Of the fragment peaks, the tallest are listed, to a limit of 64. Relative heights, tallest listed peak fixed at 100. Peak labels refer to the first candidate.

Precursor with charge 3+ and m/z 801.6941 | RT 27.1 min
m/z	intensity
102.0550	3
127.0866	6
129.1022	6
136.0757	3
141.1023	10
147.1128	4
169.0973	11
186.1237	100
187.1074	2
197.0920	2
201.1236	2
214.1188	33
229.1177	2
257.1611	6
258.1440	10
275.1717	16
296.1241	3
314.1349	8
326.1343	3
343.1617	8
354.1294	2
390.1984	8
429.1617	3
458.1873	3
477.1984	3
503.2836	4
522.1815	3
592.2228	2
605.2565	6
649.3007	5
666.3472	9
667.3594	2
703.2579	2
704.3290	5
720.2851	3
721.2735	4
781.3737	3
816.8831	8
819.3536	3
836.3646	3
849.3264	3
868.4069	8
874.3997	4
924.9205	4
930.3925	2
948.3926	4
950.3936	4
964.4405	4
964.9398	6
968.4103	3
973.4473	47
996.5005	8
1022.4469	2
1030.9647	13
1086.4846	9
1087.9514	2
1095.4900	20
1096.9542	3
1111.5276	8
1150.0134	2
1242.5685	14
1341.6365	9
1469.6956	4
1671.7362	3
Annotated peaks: 147.1128 is y1 +K, 275.1717 is y2 +Q, 390.1984 is y3 +D, 503.2836 is y4 +L, 666.3472 is y5 +Y, 781.3737 is y6 +D, 868.4069 is y7 +S, 996.5005 is y8 +K, 1111.5276 is y9 +D, 1242.5685 is y10 +M, 1341.6365 is y11 +V, 1469.6956 is y12 +Q, 816.8831 is y13++ +Y, 874.3997 is y14++ +D, 924.9205 is y15++ +T, 973.4473 is y16++ +P, 1030.9647 is y17++ +D, 1095.4900 is y18++ +E, 214.1188 is b2 +NV, 343.1617 is b3 +E, 458.1873 is b4 +D, 129.1022 is y1-H2O, 257.1611 is y2-H2O, 258.1440 is y2-NH3, 964.4405 is y16-H2O++, 964.9398 is y16-NH3++, 1022.4469 is y17-NH3++, 1086.4846 is y18-H2O++, 197.0920 is b2-NH3, 326.1343 is b3-NH3, 186.1237 is a2, 201.1236 is int. VE-CO, 229.1177 is int. VE, 296.1241 is int. DPT-H2O, 314.1349 is int. DPT, 429.1617 is int. DPTD, 477.1984 is int. PTDY, 605.2565 is int. PTDYQ, 704.3290 is int. PTDYQV, 102.0550 is imm. E, 136.0757 is imm. Y
Interpretation: NVEDPTDYQVMDKSDYLDQK
Certainty: 99%
Modified residues: none
Chemical formula: C102H155N25O40S
Matched intensity: 83%
Cleavages seen: 18 of 19
Source protein: Gliding motility-associated protein GldM (Celly_0757, F0RCB2)
Precursor neutral mass: 2402.060 Da
Residues the ladder does not order: N1-V2

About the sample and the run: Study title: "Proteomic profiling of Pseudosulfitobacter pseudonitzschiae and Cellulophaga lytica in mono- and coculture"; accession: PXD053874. Species listed for the study: Cellulophaga lytica and Pseudosulfitobacter pseudonitzschiae. Sample details: material: cells from agar colonies; medium: RMAR agar (1.2% agar). Proteolytic enzyme: trypsin. Acquisition details: instrument Orbitrap Exploris 480, fragmentation HCD.